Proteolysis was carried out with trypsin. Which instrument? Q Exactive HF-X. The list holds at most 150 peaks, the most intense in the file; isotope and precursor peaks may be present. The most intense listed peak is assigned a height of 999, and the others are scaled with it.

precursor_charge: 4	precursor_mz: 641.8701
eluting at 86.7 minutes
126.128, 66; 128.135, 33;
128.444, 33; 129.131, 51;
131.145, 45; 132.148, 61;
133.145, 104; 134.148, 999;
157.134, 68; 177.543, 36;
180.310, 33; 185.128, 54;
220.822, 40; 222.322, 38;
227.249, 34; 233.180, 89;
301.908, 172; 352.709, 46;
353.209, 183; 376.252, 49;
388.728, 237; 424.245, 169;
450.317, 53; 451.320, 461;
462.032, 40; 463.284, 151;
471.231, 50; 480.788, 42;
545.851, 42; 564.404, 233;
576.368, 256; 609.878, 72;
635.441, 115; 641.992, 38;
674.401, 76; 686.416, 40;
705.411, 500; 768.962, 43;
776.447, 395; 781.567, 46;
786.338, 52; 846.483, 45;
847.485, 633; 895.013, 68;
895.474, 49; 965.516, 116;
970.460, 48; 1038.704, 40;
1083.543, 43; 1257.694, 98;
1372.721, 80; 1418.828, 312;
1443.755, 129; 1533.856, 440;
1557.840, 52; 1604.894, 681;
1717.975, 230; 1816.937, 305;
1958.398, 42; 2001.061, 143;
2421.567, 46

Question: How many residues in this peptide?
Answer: It has 19 residues.

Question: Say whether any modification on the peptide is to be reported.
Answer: Yes, the following: a TMTpro tag on the N-terminus and a TMTpro tag on K19.

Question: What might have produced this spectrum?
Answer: (+304.21)-ASLEAAIADAEQRGELAIK(+304.21)
Chance of being right: 99%
Other candidates: none found

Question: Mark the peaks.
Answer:
m/z 134.148: reporter
m/z 1604.894: y12
m/z 847.485: b6
m/z 705.411: b4
m/z 451.320: y1
m/z 1533.856: y11
m/z 776.447: b5
m/z 1418.828: y10
m/z 1816.937: b15
m/z 576.368: b3
m/z 564.404: y2
m/z 1717.975: y13
m/z 463.284: b2
m/z 2001.061: b17
m/z 965.516: b16++
m/z 635.441: y3
m/z 133.145: reporter
m/z 674.401: y9++
m/z 609.878: y8++
m/z 895.013: y14++
m/z 157.134: int. AI-CO
m/z 126.128: reporter
m/z 132.148: reporter
m/z 185.128: int. AI
m/z 129.131: reporter
m/z 471.231: int. EQRG
m/z 376.252: b1
m/z 131.145: reporter
m/z 545.851: y7++
m/z 128.135: reporter

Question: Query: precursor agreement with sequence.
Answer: +1.8 ppm, based on a calculated m/z of 641.8689.

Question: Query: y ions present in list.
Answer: y1, y2, y3, y7, y8, y9, y10, y11, y12, y13 and y14.

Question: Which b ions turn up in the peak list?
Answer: b1, b2, b3, b4, b5, b6, b15, b16 and b17.